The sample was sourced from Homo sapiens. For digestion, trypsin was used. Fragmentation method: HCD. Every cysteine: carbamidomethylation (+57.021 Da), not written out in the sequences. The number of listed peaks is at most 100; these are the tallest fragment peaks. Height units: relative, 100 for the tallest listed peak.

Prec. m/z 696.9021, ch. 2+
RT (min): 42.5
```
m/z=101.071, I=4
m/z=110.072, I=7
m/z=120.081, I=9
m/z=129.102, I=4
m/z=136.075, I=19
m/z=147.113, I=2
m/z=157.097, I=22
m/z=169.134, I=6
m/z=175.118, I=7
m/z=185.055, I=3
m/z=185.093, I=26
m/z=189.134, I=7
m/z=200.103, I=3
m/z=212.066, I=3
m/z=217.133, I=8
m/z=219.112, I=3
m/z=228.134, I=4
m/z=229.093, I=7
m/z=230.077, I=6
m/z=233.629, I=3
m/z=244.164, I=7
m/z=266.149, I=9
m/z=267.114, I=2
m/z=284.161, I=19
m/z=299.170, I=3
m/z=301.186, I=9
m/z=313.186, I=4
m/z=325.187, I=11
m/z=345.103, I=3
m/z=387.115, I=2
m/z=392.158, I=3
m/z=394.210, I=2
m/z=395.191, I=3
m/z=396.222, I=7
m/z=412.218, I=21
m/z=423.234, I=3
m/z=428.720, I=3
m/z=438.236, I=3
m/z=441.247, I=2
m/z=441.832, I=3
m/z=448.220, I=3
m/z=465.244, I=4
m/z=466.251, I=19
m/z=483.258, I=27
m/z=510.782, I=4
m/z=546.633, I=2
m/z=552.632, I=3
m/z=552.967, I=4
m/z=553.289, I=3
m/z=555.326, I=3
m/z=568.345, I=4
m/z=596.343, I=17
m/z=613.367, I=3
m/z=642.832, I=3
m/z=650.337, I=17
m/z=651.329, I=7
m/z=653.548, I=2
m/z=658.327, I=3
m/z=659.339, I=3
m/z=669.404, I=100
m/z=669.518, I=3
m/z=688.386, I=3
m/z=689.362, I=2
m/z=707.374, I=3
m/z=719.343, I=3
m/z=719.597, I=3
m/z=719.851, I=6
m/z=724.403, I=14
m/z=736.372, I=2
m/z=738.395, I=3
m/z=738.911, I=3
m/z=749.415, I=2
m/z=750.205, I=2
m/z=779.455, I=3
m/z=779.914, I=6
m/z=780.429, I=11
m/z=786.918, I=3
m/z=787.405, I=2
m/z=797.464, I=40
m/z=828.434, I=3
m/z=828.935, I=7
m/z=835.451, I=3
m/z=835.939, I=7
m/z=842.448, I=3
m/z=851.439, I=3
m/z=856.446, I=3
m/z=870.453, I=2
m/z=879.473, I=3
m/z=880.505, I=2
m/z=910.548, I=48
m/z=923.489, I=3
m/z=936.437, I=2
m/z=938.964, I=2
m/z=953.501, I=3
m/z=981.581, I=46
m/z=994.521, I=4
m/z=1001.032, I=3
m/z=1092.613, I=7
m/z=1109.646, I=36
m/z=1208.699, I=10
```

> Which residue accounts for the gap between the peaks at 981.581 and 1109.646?
That is a gap of 128.065, so it matches glutamine (Q) (residue mass 128.059).

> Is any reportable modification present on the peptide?
Yes. Reportable: methylation on R13.

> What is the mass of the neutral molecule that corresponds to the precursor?
A neutral mass of 1391.790 Da follows from (m/z − 1.00728) × 2.

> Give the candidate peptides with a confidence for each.
SPVQALQPLQAAR[Methyl] - almost certain

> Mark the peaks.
{"Imm-Q": 101.071, "a2": 157.097, "b2": 185.093, "y1": 189.134, "internal QA": 200.103, "internal VQ": 228.134, "b3-H2O": 266.149, "b3": 284.161, "internal VQA": 299.170, "internal QAL": 313.186, "internal PVQ": 325.187, "b4-H2O": 394.210, "b4-NH3": 395.191, "internal PVQA": 396.222, "b4": 412.218, "internal QALQ": 441.247, "b5-H2O": 465.244, "b5": 483.258, "y10++": 555.326, "a6": 568.345, "b6": 596.343, "y6": 669.404, "p-NH3++": 688.386, "b7-NH3": 707.374, "b7": 724.403, "y7-NH3": 780.429, "y7": 797.464, "y8": 910.548, "y9": 981.581, "y10-NH3": 1092.613, "y10": 1109.646, "y11": 1208.699}

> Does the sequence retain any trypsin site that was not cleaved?
None present.

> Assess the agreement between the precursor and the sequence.
Theory gives m/z 696.9015; the error is then +0.8 ppm.